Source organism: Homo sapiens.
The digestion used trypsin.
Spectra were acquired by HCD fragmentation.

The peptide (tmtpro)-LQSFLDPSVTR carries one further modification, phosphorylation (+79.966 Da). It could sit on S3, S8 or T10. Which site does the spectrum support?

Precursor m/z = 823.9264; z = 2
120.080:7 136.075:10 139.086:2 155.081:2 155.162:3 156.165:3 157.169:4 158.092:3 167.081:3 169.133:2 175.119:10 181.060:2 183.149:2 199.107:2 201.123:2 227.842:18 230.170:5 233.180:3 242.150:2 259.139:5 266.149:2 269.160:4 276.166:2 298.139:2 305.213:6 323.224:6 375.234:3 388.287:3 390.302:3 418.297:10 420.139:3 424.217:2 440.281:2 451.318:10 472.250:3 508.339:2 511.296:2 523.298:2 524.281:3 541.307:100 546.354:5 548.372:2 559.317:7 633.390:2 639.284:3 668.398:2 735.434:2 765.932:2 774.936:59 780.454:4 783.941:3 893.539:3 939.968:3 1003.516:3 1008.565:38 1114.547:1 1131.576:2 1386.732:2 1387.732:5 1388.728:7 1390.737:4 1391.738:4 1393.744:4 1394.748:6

The modification resides on S8; written in full, (tmtpro)-LQSFLDPS(ph)VTR. Take y2 at 276.166 and y3 at 375.234: this evidence fits S8 and not T10. The site that agrees with y5 at 639.284, b4 at 780.454 and b6 at 1008.565 is S8 and not S3.

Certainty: confident, 99%
Assigned peaks: 120.080 immonium F | 158.092 y1-NH3 | 175.119 y1 | 201.123 int VT | 259.139 y2-NH3 | 276.166 y2 | 305.213 intact tag | 375.234 y3 | 390.302 a1 | 418.297 b1 | 541.307 y5-H3PO4 | 546.354 b2 | 633.390 b3 | 639.284 y5 | 774.936 parent-H3PO4^2 | 780.454 b4 | 893.539 b5 | 1003.516 y9-H3PO4 | 1008.565 b6 | 1131.576 y10-H3PO4